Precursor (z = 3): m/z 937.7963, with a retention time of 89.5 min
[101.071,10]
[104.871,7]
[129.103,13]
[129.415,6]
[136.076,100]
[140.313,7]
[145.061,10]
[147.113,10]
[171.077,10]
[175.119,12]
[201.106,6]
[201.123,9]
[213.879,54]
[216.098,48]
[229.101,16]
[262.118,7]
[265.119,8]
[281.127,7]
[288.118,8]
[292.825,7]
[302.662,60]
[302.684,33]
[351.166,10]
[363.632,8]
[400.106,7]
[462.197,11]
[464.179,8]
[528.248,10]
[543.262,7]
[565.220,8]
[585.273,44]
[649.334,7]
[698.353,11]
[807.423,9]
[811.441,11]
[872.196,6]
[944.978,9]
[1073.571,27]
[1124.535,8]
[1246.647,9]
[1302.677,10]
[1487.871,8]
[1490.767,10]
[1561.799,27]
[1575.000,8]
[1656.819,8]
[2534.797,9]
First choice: SGAYTGEVSAPMVASTGATYVILGHSER, probable, 90%
Molecular formula: C121H191N33O42S
Error: +4.5 ppm
Intensity explained: 51%
Cleavages seen: 12 of 27
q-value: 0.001
Order taken from the database: S1-G2, Y4-A10, P11-V13, S15-T16, G17-T19, Y20-V21, H25-E27
Marked peaks:
y1 175.12
y4 528.25
y5 585.27
y6 698.35
y7 811.44
y9 1073.57
y12 1302.68
y14 1490.77
y15 1561.80
y18++ 944.98
b2 145.06
b3 216.10
b5-H2O 462.20
PM-CO internal 201.11
PM internal 229.10
YT internal 265.12
TGE internal 288.12
imm(Y) 136.08

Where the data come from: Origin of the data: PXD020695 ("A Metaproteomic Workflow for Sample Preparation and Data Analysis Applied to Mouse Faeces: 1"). Experimental condition: organism: mouse gut metagenome; material: faeces. The peptides come from proteins digested with trypsin. MS/MS on Q Exactive HF, fragmentation by HCD.